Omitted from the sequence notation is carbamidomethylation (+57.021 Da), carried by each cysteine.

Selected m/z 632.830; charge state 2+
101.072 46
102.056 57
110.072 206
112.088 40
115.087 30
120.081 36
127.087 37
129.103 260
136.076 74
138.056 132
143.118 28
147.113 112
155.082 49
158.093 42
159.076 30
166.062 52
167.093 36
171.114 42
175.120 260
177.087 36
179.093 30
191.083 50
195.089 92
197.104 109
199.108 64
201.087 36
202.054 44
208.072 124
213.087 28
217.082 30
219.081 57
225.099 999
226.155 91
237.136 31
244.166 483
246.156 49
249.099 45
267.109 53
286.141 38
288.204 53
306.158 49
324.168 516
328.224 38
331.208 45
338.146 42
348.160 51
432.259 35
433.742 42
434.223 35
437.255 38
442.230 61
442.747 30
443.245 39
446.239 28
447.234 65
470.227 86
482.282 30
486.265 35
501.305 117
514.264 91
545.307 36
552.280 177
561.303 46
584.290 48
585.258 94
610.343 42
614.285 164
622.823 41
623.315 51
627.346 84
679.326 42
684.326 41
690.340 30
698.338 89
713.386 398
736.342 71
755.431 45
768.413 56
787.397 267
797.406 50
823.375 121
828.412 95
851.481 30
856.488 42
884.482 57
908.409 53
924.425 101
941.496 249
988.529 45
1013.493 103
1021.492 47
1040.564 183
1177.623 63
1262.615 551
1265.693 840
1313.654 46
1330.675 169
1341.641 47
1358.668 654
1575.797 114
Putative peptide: SHVLDPDSGLPK, probability 0.99
Modified residues: none
Matched intensity: 39%
Bonds covered: 9 of 11
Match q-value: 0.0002
Source protein: DNA ligase (ligA, A0ABY3YZN0)
Protein positions: 510-521
Neutral mass: 1263.645 Da
Fragment ions:
* 225.099 = b2
* 324.168 = b3
* 244.166 = y2
* 713.386 = y7
* 129.103 = y1-18
* 941.496 = y9
* 110.072 = Imm-H
* 1040.564 = y10
* 552.280 = b5
* 501.305 = y5
* 147.113 = y1
* 197.104 = a2
* 828.412 = y8
* 226.155 = y2-18
* 470.227 = internal-PDSGL
* 1177.623 = y11
* 908.409 = b9
* 306.158 = b3-18
* 1021.492 = b10
* 437.255 = b4

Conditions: This one is from Streptomyces rimosus subsp. rimosus. The sample: material: cells. Proteolytic enzyme: trypsin. For these measurements the instrument was Q Exactive HF. Where isotope peaks gave a fragment's charge, it was converted to its singly charged m/z.